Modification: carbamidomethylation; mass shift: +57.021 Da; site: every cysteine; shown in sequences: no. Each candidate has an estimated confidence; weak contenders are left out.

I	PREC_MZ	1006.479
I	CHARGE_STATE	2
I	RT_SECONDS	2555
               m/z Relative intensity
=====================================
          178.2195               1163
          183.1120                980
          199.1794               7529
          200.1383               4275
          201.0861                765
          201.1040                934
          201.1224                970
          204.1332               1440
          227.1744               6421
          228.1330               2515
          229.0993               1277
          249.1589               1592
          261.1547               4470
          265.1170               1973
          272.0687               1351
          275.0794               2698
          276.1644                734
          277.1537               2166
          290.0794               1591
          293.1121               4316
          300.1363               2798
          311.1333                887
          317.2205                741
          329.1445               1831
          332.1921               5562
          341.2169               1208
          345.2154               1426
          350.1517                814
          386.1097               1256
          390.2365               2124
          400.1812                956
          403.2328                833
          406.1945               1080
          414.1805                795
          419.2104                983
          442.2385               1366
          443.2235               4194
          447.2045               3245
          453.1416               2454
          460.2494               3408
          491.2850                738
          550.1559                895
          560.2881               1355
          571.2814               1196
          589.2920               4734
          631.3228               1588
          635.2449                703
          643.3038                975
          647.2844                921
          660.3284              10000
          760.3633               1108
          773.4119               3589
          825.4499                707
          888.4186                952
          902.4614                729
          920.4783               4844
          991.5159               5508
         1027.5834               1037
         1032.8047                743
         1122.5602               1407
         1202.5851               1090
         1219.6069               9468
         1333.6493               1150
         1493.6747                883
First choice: LLYECNPMAFIAEQAGGK 99%
Mods: only the fixed ones
Monoisotopic mass: 2010.9543 Da
Share of listed intensity explained: 82%
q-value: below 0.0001
From protein: Fructose-1,6-bisphosphatase class 1 (fbp, A5FMJ5)
Position in protein: 277-294
Organism: Flavobacterium johnsoniae
Measured neutral mass: 2010.943 Da
Order not shown by the fragments: G17-K18
Matched peaks: 204.13 is y2, 261.15 is y3, 332.19 is y4, 460.25 is y5, 589.29 is y6, 660.33 is y7, 773.41 is y8, 920.48 is y9, 991.52 is y10, 1122.56 is y11, 1219.61 is y12, 1333.65 is y13, 1493.67 is y14, 227.17 is b2, 390.24 is b3, 443.22 is y5-NH3, 571.28 is y6-H2O, 643.30 is y7-NH3, 902.46 is y9-H2O, 1202.59 is y12-NH3, 199.18 is a2, 201.09 is AE internal, 201.10 is PM-CO internal, 229.10 is PM internal, 249.16 is LY-CO internal, 265.12 is YE-CO internal, 272.07 is EC-H2O internal, 275.08 is CN internal, 277.15 is LY internal, 290.08 is EC internal, 293.11 is YE internal, 300.14 is PMA internal, 311.13 is AEQ-H2O internal, 329.14 is AEQ internal, 350.15 is MAF internal, 400.18 is AEQA internal, 403.23 is AFIA internal, 406.19 is LYE internal, 414.18 is NPMA internal, 447.20 is PMAF internal, 453.14 is YEC internal, 560.29 is PMAFI internal, 631.32 is PMAFIA internal

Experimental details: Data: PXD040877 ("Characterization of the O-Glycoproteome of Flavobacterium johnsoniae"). Derived from Flavobacterium johnsoniae UW101. Sample conditions: strain: UW101; material: soluble fraction; extract: SDS-PAGE gel bands, trypsin digest. The digestion used trypsin. Instrument | Orbitrap Fusion Lumos.